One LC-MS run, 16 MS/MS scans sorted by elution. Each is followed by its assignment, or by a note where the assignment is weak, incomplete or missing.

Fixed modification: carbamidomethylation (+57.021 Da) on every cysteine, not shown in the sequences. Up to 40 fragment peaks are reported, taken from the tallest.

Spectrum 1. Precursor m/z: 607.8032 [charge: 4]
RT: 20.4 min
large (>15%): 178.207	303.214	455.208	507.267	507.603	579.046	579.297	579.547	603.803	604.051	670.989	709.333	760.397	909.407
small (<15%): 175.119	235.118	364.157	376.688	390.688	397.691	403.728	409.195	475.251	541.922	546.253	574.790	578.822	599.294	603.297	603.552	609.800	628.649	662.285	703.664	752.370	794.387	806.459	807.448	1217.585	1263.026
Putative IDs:
1) DHRHPHEPHEHGRPPPPDKR | fairly confident
Cleavages seen: 10 of 19
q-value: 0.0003
Precursor neutral mass: 2427.184 Da
Peak annotations:
ion	m/z
y1	175.12
int HP	235.12
y2	303.21
b6++	390.69
y7++	403.73
b3	409.20
b7++	455.21
y13+++	507.27
y13+++ iso1	507.60
b4	546.25
y10++	578.82
y19++++	579.05
y19++++ iso1	579.30
y19++++ iso2	579.55
precursor-H2O++++	603.30
precursor-H2O++++ iso1	603.55
precursor-H2O++++ iso2	603.80
precursor-H2O++++ iso3	604.05
b17+++	670.99
b18+++	709.33
y13++	760.40
y7	806.46
b7	909.41

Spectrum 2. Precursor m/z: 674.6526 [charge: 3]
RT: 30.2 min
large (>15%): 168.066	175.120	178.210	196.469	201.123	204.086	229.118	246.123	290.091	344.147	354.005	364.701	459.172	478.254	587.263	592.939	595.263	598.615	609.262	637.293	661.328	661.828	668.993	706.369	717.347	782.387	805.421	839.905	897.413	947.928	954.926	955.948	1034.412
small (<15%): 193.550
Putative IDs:
1) LDDDLEHQGGHVLDHGHK | fairly confident
Cleavages seen: 8 of 17
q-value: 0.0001
Precursor neutral mass: 2020.936 Da
Peak annotations:
ion	m/z
a2	201.12
b2	229.12
b3	344.15
b4	459.17
y4	478.25
y16+++	598.62
b11++	609.26
y12++	661.33
y12++ iso1	661.83
y6	706.37
y13-NH3++	717.35
y14++	782.39
y7	805.42
y15++	839.91
y16++	897.41
y17++	954.93

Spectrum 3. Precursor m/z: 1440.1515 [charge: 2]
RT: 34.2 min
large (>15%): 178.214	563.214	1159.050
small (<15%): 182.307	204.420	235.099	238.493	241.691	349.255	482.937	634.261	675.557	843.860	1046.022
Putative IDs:
1) SHKSYSCQVTHEGSTVEKTVAPAECS | tentative
Precursor neutral mass: 2878.288 Da
Peak annotations:
ion	m/z
y5	563.21
y6	634.26
b21++	1159.05

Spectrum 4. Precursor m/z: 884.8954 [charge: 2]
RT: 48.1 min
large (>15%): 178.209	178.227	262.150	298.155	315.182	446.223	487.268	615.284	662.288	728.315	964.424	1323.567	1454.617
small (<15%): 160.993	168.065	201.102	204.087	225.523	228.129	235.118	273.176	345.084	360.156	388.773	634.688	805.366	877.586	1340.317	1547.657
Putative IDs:
1) WKMPFDPHDTHDSR | fairly confident
Cleavages seen: 5 of 13
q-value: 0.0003
Precursor neutral mass: 1767.776 Da
Peak annotations:
ion	m/z
int PH	235.12
y2	262.15
b2-NH3	298.16
b2	315.18
y3-NH3	360.16
b3	446.22
y5	615.28
y11++	662.29
b6	805.37
y8	964.42
y11	1323.57
y12	1454.62

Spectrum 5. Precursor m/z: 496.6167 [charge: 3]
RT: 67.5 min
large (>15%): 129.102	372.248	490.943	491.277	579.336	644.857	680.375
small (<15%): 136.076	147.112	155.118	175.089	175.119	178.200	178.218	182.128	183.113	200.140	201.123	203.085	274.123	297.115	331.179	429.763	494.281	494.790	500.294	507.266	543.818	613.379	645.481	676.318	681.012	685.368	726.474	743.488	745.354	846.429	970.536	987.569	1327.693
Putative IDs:
1) KAMAVEDIISRVR | confident
Cleavages seen: 8 of 12
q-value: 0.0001
Precursor neutral mass: 1486.828 Da
Peak annotations:
ion	m/z
int AM-CO	175.09
y1	175.12
b2-H2O	182.13
b2-NH3	183.11
b2	200.14
int IS	201.12
int AM	203.09
int AMA	274.12
b3	331.18
y6++	372.25
y7++	429.76
precursor-NH3+++	490.94
precursor-NH3+++ iso1	491.28
y8++	494.28
y4-NH3	500.29
y9++	543.82
y10++	579.34
y5-NH3	613.38
y11++	644.86
y12++	680.38
y6	743.49
b7	745.35
y8-NH3	970.54
y8	987.57

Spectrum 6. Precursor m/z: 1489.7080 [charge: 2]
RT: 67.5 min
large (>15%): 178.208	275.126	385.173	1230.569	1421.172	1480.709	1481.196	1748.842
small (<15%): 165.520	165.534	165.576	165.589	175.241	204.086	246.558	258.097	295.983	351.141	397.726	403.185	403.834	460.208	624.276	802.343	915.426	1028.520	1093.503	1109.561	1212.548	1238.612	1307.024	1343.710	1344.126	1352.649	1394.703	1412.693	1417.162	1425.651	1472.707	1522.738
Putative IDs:
1) HHQGPMNLLSDPEQGVEVTGQYEREK | fairly confident
Cleavages seen: 12 of 25
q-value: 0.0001
Precursor neutral mass: 2977.401 Da
Peak annotations:
ion	m/z
b2	275.13
b3-H2O	385.17
b3	403.19
b4	460.21
b7	802.34
b8	915.43
b9	1028.52
y9	1109.56
b11-H2O	1212.55
b11	1230.57
y10	1238.61
y24-NH3++	1344.13
y24++	1352.65
y12	1394.70
y25++	1421.17
precursor-H2O++	1480.71
precursor-NH3++	1481.20
y13	1522.74
y15	1748.84

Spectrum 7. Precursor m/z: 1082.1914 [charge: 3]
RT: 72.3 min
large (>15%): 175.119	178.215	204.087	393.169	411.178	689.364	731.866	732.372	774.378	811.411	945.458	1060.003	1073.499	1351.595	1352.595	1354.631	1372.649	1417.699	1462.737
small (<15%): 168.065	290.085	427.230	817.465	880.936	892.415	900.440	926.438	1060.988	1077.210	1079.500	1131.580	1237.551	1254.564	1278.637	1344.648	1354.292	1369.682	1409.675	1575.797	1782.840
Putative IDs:
1) WSHPPSCIKTDCLSLPSFENAKPMGEKK | fairly confident
Cleavages seen: 7 of 27
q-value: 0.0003
Precursor neutral mass: 3243.552 Da
Peak annotations:
ion	m/z
b3-H2O	393.17
b3	411.18
y6	689.36
y13++	731.87
y13++ iso1	732.37
y7	817.47
y10	1131.58
y11	1278.64
y25++	1417.70
y13	1462.74
y14	1575.80
b15	1782.84

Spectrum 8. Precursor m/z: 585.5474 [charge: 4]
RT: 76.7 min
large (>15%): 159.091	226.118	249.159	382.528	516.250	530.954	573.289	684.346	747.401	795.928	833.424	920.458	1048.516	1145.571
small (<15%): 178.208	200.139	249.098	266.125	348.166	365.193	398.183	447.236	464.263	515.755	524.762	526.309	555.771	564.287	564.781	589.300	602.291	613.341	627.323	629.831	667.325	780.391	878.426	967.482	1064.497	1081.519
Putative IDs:
1) QHVVYGPWNLPQSGYSHLTR | confident
Cleavages seen: 13 of 19
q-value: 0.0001
Precursor neutral mass: 2338.160 Da
Peak annotations:
ion	m/z
imm(W)	159.09
int PQ	226.12
b2-NH3	249.10
b2	266.13
b3-NH3	348.17
b3	365.19
y10+++	382.53
int PWN	398.18
b4-NH3	447.24
b4	464.26
y9-H2O++	515.76
y9-NH3++	516.25
y9++	524.76
y4	526.31
y10-H2O++	564.29
y10-NH3++	564.78
y10++	573.29
y5	613.34
b5	627.32
y11++	629.83
b6-NH3	667.33
b6	684.35
precursor+++	780.39
y7	833.42
y8	920.46
b8	967.48
y9	1048.52
b9-NH3	1064.50
b9	1081.52
y10	1145.57

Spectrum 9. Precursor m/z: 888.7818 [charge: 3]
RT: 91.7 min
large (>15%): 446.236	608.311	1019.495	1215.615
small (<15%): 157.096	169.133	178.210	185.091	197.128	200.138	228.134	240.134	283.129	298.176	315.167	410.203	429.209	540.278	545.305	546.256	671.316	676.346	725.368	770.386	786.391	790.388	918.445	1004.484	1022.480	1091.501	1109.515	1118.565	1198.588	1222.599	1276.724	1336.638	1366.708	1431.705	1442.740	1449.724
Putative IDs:
1) EKLSDASYQSINIPVTQNMVPSSR | confident
Cleavages seen: 12 of 23
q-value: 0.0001
Precursor neutral mass: 2663.324 Da
Peak annotations:
ion	m/z
int PS-CO	157.10
int PV-CO	169.13
int PS	185.09
int PV	197.13
int IN-CO	200.14
int IN	228.13
b2-H2O	240.13
int PVT	298.18
int SIN	315.17
y4-NH3	429.21
y4	446.24
int PVTQN	540.28
y5	545.31
b10-H2O++	546.26
y11++	608.31
int PVTQNM	671.32
y6	676.35
b13++	725.37
y7	790.39
y8	918.45
y9	1019.50
b9	1022.48
b10-H2O	1091.50
b10	1109.52
y10	1118.57
y11-NH3	1198.59
y11	1215.62
b11	1222.60
b12	1336.64
b13-H2O	1431.71
y13	1442.74
b13	1449.72

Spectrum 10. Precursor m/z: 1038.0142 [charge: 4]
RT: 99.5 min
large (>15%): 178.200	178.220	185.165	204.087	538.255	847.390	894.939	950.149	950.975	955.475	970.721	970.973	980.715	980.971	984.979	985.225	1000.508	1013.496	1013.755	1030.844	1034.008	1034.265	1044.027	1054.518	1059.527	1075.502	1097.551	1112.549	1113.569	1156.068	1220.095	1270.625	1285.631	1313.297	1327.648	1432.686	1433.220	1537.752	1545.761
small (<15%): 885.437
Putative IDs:
1) VLGPFCGEKAPEPINTQSHSVLILFHSDNSGENRGWR | fairly confident
Cleavages seen: 14 of 36
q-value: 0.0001
Precursor neutral mass: 4148.028 Da
Peak annotations:
ion	m/z
a2	185.17
y9++	538.26
y23+++	885.44
y16++	950.98
y25+++	955.48
y34++++	970.72
y34++++ iso1	970.97
y35++++	984.98
y35++++ iso1	985.23
y17++	1000.51
y27+++	1030.84
y18++	1044.03
y28+++	1054.52
b10	1059.53
y9	1075.50
y19++	1112.55
y20++	1156.07
y21++	1220.10
y22++	1270.63
b12	1285.63
y23++	1327.65
b28++	1537.75
y27++	1545.76

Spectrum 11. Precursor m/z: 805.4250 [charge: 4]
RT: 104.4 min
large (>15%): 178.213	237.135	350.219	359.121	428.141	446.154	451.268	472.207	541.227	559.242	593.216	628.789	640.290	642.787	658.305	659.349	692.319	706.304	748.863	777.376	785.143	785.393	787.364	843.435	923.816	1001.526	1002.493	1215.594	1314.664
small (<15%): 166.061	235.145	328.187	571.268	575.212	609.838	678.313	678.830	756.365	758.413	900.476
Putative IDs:
1) VHLTPEEKNAVTTLWGKVNVDEVGGEALGR | fairly confident
Cleavages seen: 10 of 29
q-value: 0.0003
Precursor neutral mass: 3217.671 Da
Peak annotations:
ion	m/z
b2	237.14
b3	350.22
b4	451.27
b11++	609.84
y7	659.35
y8	758.41
y16++	843.44
y10	1002.49
y12	1215.59
y13	1314.66

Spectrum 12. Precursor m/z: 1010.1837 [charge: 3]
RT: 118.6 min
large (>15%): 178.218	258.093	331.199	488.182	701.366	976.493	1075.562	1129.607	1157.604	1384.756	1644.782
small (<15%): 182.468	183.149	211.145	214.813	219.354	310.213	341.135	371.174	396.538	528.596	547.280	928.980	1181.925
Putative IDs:
1) SVLRPSQFGGQPCTEPLVVFQPCIPSK | tentative
Precursor neutral mass: 3027.529 Da
Peak annotations:
ion	m/z
int PL-CO	183.15
int PL	211.15
int PC	258.09
int PLV	310.21
y3	331.20
int PCI	371.17
int PCTE	488.18
y6	701.37
y8	976.49
y9	1075.56
a11	1129.61
b11	1157.60
y12	1384.76
b15	1644.78

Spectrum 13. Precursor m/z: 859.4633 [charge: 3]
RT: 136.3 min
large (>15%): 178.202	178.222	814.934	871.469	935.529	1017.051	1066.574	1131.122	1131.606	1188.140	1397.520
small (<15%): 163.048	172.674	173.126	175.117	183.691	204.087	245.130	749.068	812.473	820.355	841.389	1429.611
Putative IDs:
1) MALEVYKLSLEIEQLELQRDR | fairly confident
Cleavages seen: 7 of 20
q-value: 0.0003
Precursor neutral mass: 2575.368 Da
Peak annotations:
ion	m/z
y1	175.12
y13++	814.93
y14++	871.47
y15++	935.53
y16++	1017.05
y17++	1066.57
y18++	1131.12
b10-NH3	1131.61

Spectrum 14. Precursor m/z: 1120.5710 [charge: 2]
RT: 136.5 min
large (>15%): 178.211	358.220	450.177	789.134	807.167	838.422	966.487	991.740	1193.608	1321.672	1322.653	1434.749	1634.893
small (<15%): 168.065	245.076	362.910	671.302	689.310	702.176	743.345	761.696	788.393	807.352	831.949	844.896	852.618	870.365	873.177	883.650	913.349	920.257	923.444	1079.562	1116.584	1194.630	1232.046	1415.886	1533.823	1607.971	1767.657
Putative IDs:
1) TLDEFTVIQNLQPQYQFR | fairly confident
Cleavages seen: 8 of 17
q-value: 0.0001
Precursor neutral mass: 2239.127 Da
Peak annotations:
ion	m/z
b6-H2O	689.31
b7-H2O	788.39
y6	838.42
y7	966.49
y8	1079.56
y9	1193.61
y10	1321.67
y11	1434.75
y12	1533.82
y13	1634.89

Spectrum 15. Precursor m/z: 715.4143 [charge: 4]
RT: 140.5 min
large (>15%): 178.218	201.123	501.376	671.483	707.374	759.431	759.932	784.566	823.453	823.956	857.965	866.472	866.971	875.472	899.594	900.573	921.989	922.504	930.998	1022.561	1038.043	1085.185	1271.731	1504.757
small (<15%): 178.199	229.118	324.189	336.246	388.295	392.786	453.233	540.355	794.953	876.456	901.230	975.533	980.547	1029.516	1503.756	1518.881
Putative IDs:
1) [Gln->pyro-Glu]-QLVEIEKVVLHPNYSQVDIGLIKLK | fairly confident
Cleavages seen: 11 of 24
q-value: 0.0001
Precursor neutral mass: 2857.628 Da
Peak annotations:
ion	m/z
int VE-CO	201.12
int VE	229.12
b3	324.19
y6++	336.25
y3	388.30
y7++	392.79
b4	453.23
y4	501.38
y6	671.48
y7	784.57
b7	823.45
b15-H2O++	857.97
b15++	866.97
y8	899.59
b16-H2O++	921.99
b16++	931.00
b17++	980.55
b18-NH3++	1029.52
b18++	1038.04
b11	1271.73

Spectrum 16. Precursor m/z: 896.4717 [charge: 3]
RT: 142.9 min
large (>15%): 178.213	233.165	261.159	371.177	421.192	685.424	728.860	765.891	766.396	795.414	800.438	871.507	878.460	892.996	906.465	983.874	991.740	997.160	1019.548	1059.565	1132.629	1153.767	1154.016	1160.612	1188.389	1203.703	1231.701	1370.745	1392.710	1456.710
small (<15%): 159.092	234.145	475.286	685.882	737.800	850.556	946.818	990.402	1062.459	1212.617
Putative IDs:
1) FNRPFLMIIVPM[Oxidation]DTQNIFFISK | fairly confident
Cleavages seen: 6 of 21
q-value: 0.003
Precursor neutral mass: 2686.393 Da
Peak annotations:
ion	m/z
y2	234.15
y12++	728.86
b7	906.47
b8	1019.55
b9	1132.63
a10	1203.70
y10	1212.62
b10	1231.70
y12-CH4SO	1392.71
y12	1456.71
Apparently also in the isolation window: FICPLTGMWPINTLK [z=2] - b2 261.16, b3 421.19, y4 475.29, y6 685.42, y7 871.51, y9 1059.57, y10 1160.61, y12 1370.75

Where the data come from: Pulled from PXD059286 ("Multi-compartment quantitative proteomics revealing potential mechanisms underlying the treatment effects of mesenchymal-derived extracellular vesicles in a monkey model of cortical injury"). Sample source (organism): Macaca mulatta. Enzymatic digestion was performed using trypsin. The instrument was Orbitrap Fusion Lumos, and the fragmentation method was HCD.